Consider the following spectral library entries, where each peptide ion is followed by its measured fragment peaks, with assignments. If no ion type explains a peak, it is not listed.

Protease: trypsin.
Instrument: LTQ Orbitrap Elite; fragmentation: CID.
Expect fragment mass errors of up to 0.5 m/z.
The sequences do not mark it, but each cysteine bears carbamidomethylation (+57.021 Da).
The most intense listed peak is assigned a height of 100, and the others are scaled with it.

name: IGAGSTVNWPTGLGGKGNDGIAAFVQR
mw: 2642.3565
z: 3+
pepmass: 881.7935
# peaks
568.37(8) <b7-H2O>
620.37(9) <y5>
691.41(17) <y6>
692.46(10) <y6 isotope>
695.54(25) <y14++>
700.45(6) <b8>
752.25(7) <y15++>
780.60(22) <y16++>
831.35(8) <y17++>
861.46(21) <y8>
868.53(13) <b9-H2O>
972.74(42) <y19++>
1029.84(100) <y20++>
1079.25(38) <y21++>
1129.88(46) <y22++>
1147.69(18) <y11>
1148.63(10) <y11 isotope>
1173.36(14) <y23++>
1201.89(21) <y24++>
1237.45(9) <y25++>
1265.89(11) <y26++>
//
Match confidence: high